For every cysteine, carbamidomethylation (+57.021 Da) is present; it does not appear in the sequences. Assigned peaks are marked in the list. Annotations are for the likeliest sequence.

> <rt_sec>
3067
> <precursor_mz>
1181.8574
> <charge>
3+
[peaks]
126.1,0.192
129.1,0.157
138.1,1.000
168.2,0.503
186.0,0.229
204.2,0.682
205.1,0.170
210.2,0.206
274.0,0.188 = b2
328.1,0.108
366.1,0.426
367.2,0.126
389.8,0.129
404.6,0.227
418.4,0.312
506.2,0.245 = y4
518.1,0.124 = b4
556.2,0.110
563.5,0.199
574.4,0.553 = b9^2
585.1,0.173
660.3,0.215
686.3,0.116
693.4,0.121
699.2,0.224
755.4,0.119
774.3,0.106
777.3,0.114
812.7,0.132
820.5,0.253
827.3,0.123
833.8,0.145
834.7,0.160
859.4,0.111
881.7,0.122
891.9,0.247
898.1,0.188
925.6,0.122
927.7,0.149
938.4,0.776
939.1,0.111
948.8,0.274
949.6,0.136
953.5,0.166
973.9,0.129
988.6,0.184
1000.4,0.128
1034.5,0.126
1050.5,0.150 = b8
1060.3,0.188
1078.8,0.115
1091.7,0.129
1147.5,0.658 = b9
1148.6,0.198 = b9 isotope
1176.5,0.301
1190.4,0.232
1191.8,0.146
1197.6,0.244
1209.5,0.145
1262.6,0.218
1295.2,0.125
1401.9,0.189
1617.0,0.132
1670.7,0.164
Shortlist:
#1 CLPFFNDRPWRRATAESASECLPCDCNGR with an M+1 precursor 50%
Observed mass: 3542.550 Da (M+1 peak)

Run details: The origin of the sample is Homo sapiens. Sample conditions: material: cerebrospinal fluid; time: first demyelinating attack. Proteins were digested with trypsin. Recorded on Orbitrap Fusion. Expect fragment mass errors of up to 0.5 m/z.